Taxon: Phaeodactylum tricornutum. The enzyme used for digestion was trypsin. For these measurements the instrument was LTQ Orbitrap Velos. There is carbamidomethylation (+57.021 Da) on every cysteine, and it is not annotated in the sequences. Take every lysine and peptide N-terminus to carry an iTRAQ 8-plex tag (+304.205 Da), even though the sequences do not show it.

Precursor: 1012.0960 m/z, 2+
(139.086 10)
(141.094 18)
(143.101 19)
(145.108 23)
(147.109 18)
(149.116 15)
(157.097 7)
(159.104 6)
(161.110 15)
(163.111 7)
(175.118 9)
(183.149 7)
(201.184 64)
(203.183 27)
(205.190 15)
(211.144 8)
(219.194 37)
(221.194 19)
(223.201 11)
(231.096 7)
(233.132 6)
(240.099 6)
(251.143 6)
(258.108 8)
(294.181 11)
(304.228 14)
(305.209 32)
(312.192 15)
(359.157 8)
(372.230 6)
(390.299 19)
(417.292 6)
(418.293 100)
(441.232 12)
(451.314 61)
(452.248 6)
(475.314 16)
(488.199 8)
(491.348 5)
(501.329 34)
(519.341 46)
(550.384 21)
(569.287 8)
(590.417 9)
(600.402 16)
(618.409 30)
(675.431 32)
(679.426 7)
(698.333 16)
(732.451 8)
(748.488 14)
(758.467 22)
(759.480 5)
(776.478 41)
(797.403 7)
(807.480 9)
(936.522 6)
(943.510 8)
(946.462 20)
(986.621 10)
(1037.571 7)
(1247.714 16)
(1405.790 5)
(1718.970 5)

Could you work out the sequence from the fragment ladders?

Precursor m/z = 1012.0960, charge = 2+, neutral mass = 2022.177 Da.

The y series is read from the C-terminus and starts from water plus a proton (19.018):
y1 451.314: +432.296 = K(+304.21)
y2 550.384: +99.070 = V
y3 679.426: +129.042 = E
y4 807.480: +128.054 = Q
y5 936.522: +129.042 = E
y6 1037.571: +101.049 = T
y8 1247.714: +210.143 = a gap that fits L/I + P (order open)
y10 1405.790: +158.076 = a gap that fits A + S, or G + T (order open)
Delta mass, final y ion to intact peptide (MH+): 617.39 = a gap of unknown composition

b series read N-terminus first; origin at a proton (1.007):
b1 418.293: +417.286 = L/I with the terminal +304.21
b2 519.341: +101.048 = T
b3 618.409: +99.068 = V
b4 675.431: +57.022 = G
b5 776.478: +101.047 = T
b7 986.621: +210.143 = a gap that fits L/I + P (order open)

These steps get as far as LTVGT[210.143 Da]TEQEVK, leaving the gaps open. Read L as L or I.

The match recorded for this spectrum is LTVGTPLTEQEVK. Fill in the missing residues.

210.143: PL, 210.137 by calculation
Whole peptide: calculated 2022.182 Da, measured 2022.177.

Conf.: 99%
Peak labels: 451.314 y1; 550.384 y2; 679.426 y3; 807.480 y4; 936.522 y5; 1037.571 y6; 1247.714 y8; 1405.790 y10; 418.293 b1; 519.341 b2; 618.409 b3; 675.431 b4; 776.478 b5; 986.621 b7; 501.329 b2-H2O; 600.402 b3-H2O; 758.467 b5-H2O; 390.299 a1; 491.348 a2; 590.417 a3; 748.488 a5; 157.097 internal-VG; 183.149 internal-PL-CO; 211.144 internal-PL; 231.096 internal-TE; 258.108 internal-EQ; 294.181 internal-TPL-H2O; 312.192 internal-TPL; 359.157 internal-TEQ; 441.232 internal-PLTE; 488.199 internal-TEQE; 569.287 internal-PLTEQ; 698.333 internal-PLTEQE; 305.209 whole tag